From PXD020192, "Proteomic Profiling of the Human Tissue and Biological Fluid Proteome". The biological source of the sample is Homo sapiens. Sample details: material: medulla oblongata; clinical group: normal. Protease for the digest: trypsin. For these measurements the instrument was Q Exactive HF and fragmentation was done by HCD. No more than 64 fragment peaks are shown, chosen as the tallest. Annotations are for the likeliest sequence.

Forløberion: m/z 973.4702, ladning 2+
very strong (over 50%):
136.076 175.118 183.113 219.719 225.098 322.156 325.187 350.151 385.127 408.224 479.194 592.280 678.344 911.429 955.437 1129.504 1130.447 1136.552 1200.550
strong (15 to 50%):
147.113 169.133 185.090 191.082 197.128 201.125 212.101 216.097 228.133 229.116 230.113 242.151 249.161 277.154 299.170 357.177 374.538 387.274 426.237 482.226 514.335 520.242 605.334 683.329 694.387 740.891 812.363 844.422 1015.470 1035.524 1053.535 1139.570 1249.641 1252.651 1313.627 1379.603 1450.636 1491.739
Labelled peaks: 175.118 y1 +R; 683.329 y5; 812.363 y6 +E; 911.429 y7 +V; 1129.504 y8 +W(diox); 1200.550 y9 +A; 1313.627 y10 +L; 277.154 b2 +YL; 520.242 b4 +QD; 1035.524 b8; 249.161 a2; 357.177 internal LQD; 136.076 imm(Y)
Proposed sequence: YLQDLLAW(diox)VEENQHR [90%]
Modifications: dioxidation on W8 | Formula: C86H128N24O28 | Precursor mass error: -3.7 ppm | Cleavages seen: 9 of 14 | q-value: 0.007 | Protein: Plectin (PLEC, Q15149) | Position in protein: 661-675